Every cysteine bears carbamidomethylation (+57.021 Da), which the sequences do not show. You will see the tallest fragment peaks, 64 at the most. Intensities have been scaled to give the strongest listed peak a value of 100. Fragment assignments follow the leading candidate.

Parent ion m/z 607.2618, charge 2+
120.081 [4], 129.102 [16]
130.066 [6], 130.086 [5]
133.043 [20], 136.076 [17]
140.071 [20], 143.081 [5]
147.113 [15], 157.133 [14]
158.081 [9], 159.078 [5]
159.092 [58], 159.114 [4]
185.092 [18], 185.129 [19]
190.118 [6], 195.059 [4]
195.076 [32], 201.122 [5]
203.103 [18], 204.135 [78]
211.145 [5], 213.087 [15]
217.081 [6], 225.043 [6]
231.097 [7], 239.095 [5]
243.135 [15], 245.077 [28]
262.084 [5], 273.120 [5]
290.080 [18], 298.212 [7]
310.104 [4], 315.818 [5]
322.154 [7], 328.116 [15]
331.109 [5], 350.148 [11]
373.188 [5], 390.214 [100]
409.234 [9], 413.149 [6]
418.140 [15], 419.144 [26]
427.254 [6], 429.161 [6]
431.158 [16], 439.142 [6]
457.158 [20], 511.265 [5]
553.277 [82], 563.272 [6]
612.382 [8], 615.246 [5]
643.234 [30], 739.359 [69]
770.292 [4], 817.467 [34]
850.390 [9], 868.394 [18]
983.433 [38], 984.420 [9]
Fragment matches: 147.113 is y(1) +K, 204.135 is y(2) +G, 390.214 is y(3) +W, 553.277 is y(4) +Y, 739.359 is y(5) +W, 868.394 is y(6) +E, 983.433 is y(7) +D, 231.097 is b(2) +ET, 129.102 is y(1)-H2O, 130.086 is y(1)-NH3, 373.188 is y(3)-NH3, 850.390 is y(6)-H2O, 213.087 is b(2)-H2O, 328.116 is b(3)-H2O, 457.158 is b(4)-H2O, 643.234 is b(5)-H2O, 203.103 is a(2), 217.081 is internal TD, 245.077 is internal DE, 322.154 is internal WY-CO, 350.148 is internal WY, 413.149 is internal DEW-H2O, 431.158 is internal DEW, 136.076 is imm. Y, 159.092 is imm. W
Best candidate: ETDEWYWGK
Reliability: very high, 99%
Mods: none; Elemental formula: C57H72N12O18; Calculated mass: 1212.5088 Da; Observed mass: 1212.509 Da; Order not shown by the fragments: E1-T2

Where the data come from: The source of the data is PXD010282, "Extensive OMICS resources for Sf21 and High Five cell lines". Species listed for the study: Spodoptera frugiperda and Trichoplusia ni. Recorded for this sample: strain: High Five; material: cells; extract: tryptic peptides, high pH reversed-phase prefractionated; method: MaxQuant Andromeda peak list, HCD FTMS. Digestion enzyme: trypsin. Processing: isotope clusters collapsed and converted to charge 1; other peaks left as measured.